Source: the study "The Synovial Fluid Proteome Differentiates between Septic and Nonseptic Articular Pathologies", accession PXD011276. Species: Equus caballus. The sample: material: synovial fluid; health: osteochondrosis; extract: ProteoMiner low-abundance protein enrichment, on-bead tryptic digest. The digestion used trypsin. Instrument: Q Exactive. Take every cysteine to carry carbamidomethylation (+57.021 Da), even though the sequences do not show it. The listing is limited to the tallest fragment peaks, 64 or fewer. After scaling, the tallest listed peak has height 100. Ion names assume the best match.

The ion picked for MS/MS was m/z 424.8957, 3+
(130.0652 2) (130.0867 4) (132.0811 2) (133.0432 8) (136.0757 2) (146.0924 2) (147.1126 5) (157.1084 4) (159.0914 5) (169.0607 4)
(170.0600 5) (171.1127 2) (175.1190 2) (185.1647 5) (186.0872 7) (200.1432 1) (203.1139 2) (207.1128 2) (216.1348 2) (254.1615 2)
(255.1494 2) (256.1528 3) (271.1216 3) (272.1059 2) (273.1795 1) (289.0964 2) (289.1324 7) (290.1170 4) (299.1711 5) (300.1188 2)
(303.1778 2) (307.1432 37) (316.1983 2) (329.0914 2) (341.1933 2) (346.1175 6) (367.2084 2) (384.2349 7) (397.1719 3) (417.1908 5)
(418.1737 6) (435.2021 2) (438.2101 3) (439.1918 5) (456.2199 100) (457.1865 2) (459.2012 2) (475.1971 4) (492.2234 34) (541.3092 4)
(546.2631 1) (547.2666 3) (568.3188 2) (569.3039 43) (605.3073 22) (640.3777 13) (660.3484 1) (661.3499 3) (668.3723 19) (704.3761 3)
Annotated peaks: 147.1126: y1 +K | 307.1432: y2 +C | 435.2021: y3 +Q | 492.2234: y4 +G | 605.3073: y5 +I | 704.3761: y6 +V | 254.1615: b2 +RP | 341.1933: b3 +S | 456.2199: b4 +D | 569.3039: b5 +I | 668.3723: b6 +V | 130.0867: y1-NH3 | 289.1324: y2-H2O | 290.1170: y2-NH3 | 417.1908: y3-H2O | 418.1737: y3-NH3 | 475.1971: y4-NH3 | 438.2101: b4-H2O | 439.1918: b4-NH3 | 541.3092: a5 | 640.3777: a6 | 171.1127: internal IG | 186.0872: internal GQ | 289.0964: internal QC | 299.1711: internal IGQ | 300.1188: internal PSD | 346.1175: internal GQC | 459.2012: internal IGQC | 133.0432: imm. C(cam)
Peptide call: RPSDIVIGQCK
Probability: 99%
Modifications: only the fixed ones; Chemical formula: C53H93N17O17S; Calculated mass: 1271.6656 Da; Precursor mass error: -0.3 ppm; Share of listed intensity explained: 82%; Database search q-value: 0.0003; Source protein: Histidine-rich glycoprotein (hrg, A0A915VF08); Position in protein: 99-109; Measured neutral mass: 1271.665 Da; Residues the ladder does not order: R1-P2